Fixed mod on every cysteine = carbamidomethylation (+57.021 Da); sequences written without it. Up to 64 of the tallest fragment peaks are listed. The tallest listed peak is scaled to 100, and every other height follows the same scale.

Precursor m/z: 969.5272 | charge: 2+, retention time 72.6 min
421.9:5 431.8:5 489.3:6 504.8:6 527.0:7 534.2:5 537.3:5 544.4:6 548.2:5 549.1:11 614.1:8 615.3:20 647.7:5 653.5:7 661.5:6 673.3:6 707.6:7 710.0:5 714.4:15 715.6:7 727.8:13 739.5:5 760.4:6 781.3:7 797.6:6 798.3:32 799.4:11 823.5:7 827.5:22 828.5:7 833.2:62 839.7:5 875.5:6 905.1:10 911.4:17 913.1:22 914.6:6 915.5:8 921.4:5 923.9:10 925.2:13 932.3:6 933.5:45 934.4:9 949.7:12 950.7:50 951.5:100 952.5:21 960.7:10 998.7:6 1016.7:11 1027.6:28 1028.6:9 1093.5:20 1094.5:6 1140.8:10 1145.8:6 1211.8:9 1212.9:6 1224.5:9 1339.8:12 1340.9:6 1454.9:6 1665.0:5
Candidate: (ac)-ACPLDQAISLLVAIFHK, 99%
Modifications: acetylation on the N-terminus | Chemical formula: C89H144N22O24S | Error: -2.4 ppm | Share of listed intensity explained: 45% | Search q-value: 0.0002 | Protein match: Protein S100-A6 (S100A6, O77691) | Residues: 2-18 | Order taken from the database: P3-L4, S9-L10, I14-K17
Peaks accounted for:
  544.4 y4
  615.3 y5
  714.4 y6
  827.5 y7
  1027.6 y9
  1140.8 y10
  1211.8 y11
  1339.8 y12
  1454.9 y13
  727.8 y13++
  1665.0 y15
  833.2 y15++
  913.1 y16++
  798.3 b7
  911.4 b8
  1224.5 b11
  661.5 y12-H2O++
  781.3 b7-NH3
  1093.5 b10-H2O
  960.7 parent-H2O++
  715.6 y6 13C
  799.4 b7 13C
  828.5 y7 13C
  1028.6 y9 13C
  1212.9 y11 13C
  1340.9 y12 13C

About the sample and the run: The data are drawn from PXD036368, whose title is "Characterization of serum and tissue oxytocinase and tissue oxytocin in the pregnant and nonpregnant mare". The origin of the sample is Equus caballus. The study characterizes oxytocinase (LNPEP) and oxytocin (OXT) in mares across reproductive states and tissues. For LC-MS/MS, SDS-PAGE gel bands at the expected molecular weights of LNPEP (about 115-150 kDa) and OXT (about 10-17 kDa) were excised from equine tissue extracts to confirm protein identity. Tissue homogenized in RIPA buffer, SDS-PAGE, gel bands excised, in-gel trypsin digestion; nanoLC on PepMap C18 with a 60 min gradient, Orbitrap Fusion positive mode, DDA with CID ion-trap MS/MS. enzyme=trypsin. The instrument in this experiment was Orbitrap Fusion. Low-resolution MS/MS; allow 0.5 m/z on fragment masses.